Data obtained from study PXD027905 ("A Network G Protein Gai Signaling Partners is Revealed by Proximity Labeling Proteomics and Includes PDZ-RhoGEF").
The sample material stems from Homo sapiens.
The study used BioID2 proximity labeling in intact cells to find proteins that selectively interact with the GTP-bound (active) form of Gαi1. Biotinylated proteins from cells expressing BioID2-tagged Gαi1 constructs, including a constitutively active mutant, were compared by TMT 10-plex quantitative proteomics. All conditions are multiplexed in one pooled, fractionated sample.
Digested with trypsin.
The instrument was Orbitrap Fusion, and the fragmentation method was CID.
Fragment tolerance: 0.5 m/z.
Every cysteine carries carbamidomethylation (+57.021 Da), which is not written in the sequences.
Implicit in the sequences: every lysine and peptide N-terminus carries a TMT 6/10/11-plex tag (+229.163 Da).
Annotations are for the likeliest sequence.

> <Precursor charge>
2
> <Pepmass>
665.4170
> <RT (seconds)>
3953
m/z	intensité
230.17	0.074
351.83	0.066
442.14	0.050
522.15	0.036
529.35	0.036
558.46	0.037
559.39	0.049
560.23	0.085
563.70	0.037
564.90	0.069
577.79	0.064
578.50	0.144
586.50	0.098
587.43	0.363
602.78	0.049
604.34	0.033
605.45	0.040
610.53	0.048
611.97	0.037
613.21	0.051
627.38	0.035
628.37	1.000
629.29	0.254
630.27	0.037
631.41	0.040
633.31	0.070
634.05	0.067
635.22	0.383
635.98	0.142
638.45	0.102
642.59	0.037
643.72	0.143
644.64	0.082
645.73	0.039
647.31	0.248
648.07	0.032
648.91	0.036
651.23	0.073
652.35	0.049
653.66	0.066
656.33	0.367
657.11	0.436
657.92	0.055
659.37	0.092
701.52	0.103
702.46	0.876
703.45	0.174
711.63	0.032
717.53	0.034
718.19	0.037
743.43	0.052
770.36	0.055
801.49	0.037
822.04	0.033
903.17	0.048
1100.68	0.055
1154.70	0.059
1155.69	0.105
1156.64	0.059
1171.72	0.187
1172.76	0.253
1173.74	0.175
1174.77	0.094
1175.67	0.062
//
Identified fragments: y4 (442.14), y5 (529.35), y6 (628.37), y7 (743.43), b1 (587.43), b2 (702.46), b3 (801.49), b7 (1155.69), b7^2+ (578.50), a1 (559.39), prec-H2O^2+ (656.33), y6 M+1 (629.29), b2 M+1 (703.45), b7 M+1 (1156.64)
Peptide: KDVSGPLR
Confidence: 98%
Mods: only the fixed ones
Elemental formula: C53[13C]8H106N14[15N]2O16
Calculated monoisotopic mass: 1328.8182 Da
Precursor mass error: +1.0 ppm
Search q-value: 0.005
Protein match: Na(+)/H(+) exchange regulatory cofactor NHE-RF2 (NHERF2, Q15599)
Position in protein: 138-145
Residues whose order the peaks leave open: G5-L7